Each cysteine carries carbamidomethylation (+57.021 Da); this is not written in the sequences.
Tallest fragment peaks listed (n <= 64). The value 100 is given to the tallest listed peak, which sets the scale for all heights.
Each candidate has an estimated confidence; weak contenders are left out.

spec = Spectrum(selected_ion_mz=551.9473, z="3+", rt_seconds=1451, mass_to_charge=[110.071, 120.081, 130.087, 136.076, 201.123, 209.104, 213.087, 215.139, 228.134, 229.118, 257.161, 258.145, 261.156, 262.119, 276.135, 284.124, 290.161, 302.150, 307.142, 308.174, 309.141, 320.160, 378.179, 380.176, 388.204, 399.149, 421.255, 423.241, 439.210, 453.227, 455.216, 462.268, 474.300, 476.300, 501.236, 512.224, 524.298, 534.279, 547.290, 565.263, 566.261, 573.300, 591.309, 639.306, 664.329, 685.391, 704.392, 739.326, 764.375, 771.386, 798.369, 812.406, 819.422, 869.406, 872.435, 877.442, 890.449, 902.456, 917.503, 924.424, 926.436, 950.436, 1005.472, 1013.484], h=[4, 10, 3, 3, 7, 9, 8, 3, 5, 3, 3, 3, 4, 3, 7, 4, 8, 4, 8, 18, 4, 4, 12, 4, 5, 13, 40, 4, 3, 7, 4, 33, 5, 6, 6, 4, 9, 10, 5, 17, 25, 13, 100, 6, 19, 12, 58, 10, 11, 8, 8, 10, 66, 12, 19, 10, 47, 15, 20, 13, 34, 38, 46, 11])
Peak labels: 462.268: y4+, 591.309: y5+, 704.392: y6+, 819.422: y7+, 890.449: y8+, 1005.472: y9+, 209.104: b2+, 308.174: b3+, 421.255: b4+, 764.375: b7+, 950.436: b9+, 257.161: y2-NH3+, 573.300: y5-H2O+, 872.435: y8-H2O+, 290.161: b3-H2O+, 534.279: b5-H2O+, 201.123: int. TV, 213.087: int. PD, 229.118: int. DI, 284.124: int. PDA, 399.149: int. PDAD, 110.071: H immonium
Sequence: HAVIMPDADIESTVR
Assignment confidence: confident, 99%
Modifications: none; Precursor mass error: +0.5 ppm; Cleavages seen: 9 of 14; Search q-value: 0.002; Neutral mass: 1652.820 Da; Order taken from the database: H1-A2, M5-P6, S12-R15

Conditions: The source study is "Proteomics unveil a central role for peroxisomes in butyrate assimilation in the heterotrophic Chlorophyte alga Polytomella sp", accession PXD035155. The sample was obtained from Polytomella sp. SAG 198.80. Experimental condition: strain: SAG 198.80; material: cells; medium: HBP medium with butyrate (1 gC/L); time: exponential growth phase. The peptides come from proteins digested with trypsin. The instrument was Q Exactive HF.